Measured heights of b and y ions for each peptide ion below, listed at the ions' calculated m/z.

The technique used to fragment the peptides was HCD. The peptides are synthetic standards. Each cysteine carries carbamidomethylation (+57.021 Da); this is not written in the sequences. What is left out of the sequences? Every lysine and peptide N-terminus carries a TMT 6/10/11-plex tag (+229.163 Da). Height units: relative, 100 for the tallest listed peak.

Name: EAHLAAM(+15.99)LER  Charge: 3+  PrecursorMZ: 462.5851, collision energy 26
175.119|9 y1,282.644|1 y4++,284.158|100 b3++
304.162|3 y2,318.163|3 y5++,340.700|51 b4++
353.681|2 y6++,359.213|6 b1,376.219|41 b5++
410.223|7 y7++,411.737|16 b6++,417.246|8 y3
430.250|22 b2,478.753|1 y8++,485.255|11 b7++
514.271|3 y9++,541.797|3 b8++,564.281|11 y4
567.309|86 b3,606.318|3 b9++,635.318|38 y5
680.393|3 b4,706.355|59 y6,751.430|2 b5
819.439|14 y7

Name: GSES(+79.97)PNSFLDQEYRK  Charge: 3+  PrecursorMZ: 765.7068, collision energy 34
266.692|2 y2++,287.192|10 b1,348.224|25 y3++
374.224|9 b2,376.276|33 y1,412.745|2 y4++
476.774|100 y5++,503.266|19 b3,534.288|5 y6++
590.830|5 y7++,664.364|8 y8++,670.265|3 b4
695.440|4 y3,707.880|11 y9++,813.428|68 y11++
824.483|2 y4,952.541|5 y5,1067.568|4 y6
1180.652|2 y7,1327.721|2 y8,1343.572|2 b10

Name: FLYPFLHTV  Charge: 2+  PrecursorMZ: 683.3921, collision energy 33
110.071|100 H immonium,219.134|8 y2,356.193|35 y3
357.203|3 y6++,377.239|11 b1,469.277|3 y4
490.323|20 b2,495.276|1 y8++,574.329|38 b7++
616.345|6 y5,624.853|35 b8++,653.386|65 b3
713.398|4 y6,750.439|3 b4,897.507|53 b5
1010.591|69 b6,1147.650|1 b7

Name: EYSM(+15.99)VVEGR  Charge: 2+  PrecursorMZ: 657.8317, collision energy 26
175.119|20 y1,232.140|100 y2,359.213|25 b1
361.183|4 y3,460.251|4 y4,522.276|9 b2
609.308|4 b3,756.344|11 b4,793.387|7 y7
855.412|16 b5,954.480|21 b6,956.451|19 y8
1083.523|59 b7,1140.544|8 b8

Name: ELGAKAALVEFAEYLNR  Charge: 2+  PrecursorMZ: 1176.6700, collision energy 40
175.119|55 y1,289.162|14 y2,359.213|100 b1
402.246|12 y3,472.297|38 b2,529.318|41 b3
565.309|63 y4,600.355|25 b4,606.889|49 b8++
656.424|44 b9++,694.352|11 y5,720.945|76 b10++
765.389|14 y6,794.479|34 b11++,829.998|24 b12++
876.996|9 y13++,894.519|32 b13++,912.457|49 y7
941.025|9 y15++,957.613|40 b5,976.051|6 b14++
997.567|9 y16++,1028.651|37 b6,1041.500|16 y8
1099.688|30 b7,1140.568|18 y9,1212.772|22 b8
1253.652|15 y10,1311.840|17 b9,1324.690|24 y11
1395.727|24 y12,1440.883|12 b10,1881.043|5 y15

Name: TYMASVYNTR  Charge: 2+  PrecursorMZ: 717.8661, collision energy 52
175.119|95 y1,276.167|21 y2,331.218|100 b1
390.210|6 y3,494.281|80 b2,553.273|5 y4
625.322|56 b3,652.341|4 y5,696.359|33 b4
739.373|3 y6,783.391|17 b5,810.410|2 y7
882.459|1 b6,941.451|1 y8

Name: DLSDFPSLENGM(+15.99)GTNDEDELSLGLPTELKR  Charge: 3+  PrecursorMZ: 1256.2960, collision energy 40
175.119|11 y1,323.234|3 y3++,345.197|29 b1
458.281|12 b2,486.806|14 y6++,532.377|3 y2
543.348|3 y7++,545.313|11 b3,571.858|4 y8++
645.461|8 y3,660.340|100 b4,671.916|3 y10++
728.458|3 y11++,774.503|3 y4,792.980|5 y12++
807.409|47 b5,850.493|2 y13++,875.551|2 y5
904.461|5 b6,915.015|3 y14++,972.604|37 y6
991.493|15 b7,1085.688|5 y7,1104.578|8 b8
1108.584|1 y18++,1142.709|21 y8,1233.620|9 b9
1255.794|7 y9,1342.826|14 y10,1347.663|5 b10
1404.684|3 b11,1455.910|5 y11,1584.952|4 y12
1699.979|3 y13,1829.022|2 y14

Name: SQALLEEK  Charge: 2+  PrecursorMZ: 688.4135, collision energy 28
317.202|64 b1,376.276|100 y1,445.261|43 b2
505.318|57 y2,516.298|50 b3,629.382|71 b4
634.361|57 y3,742.466|50 b5,747.445|50 y4
860.529|29 y5,871.509|43 b6,931.566|21 y6
1000.551|29 b7,1059.625|14 y7

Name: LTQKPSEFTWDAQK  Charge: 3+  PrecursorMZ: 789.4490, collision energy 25
343.254|16 b1,376.276|30 y1,444.302|30 b2
465.313|41 b4++,504.334|18 y2,572.361|5 b3
575.371|66 y3,621.877|36 b7++,690.398|29 y4
695.411|20 b8++,745.935|47 b9++,838.974|23 b10++
876.478|22 y5,896.488|100 b11++,897.993|15 y11++
929.618|6 b4,932.006|13 b12++,962.022|13 y12++
977.525|14 y6,996.036|17 b13++,1012.546|31 y13++
1124.594|13 y7,1437.721|18 y10

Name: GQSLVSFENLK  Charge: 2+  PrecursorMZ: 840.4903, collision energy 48
287.192|45 b1,376.276|38 y1,415.250|60 b2
489.360|16 y2,502.282|100 b3,603.403|12 y3
615.366|63 b4,714.435|31 b5,732.445|5 y4
801.467|17 b6,879.514|1 y5,948.535|3 b7
966.546|3 y6,1065.614|2 y7,1077.578|4 b8
1191.621|2 b9

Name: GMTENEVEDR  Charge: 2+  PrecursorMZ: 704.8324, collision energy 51
175.119|100 y1,287.192|36 b1,290.146|29 y2
418.232|28 b2,419.188|2 y3,518.257|7 y4
519.280|22 b3,647.299|2 y5,648.322|34 b4
761.342|3 y6,762.365|25 b5,891.408|5 b6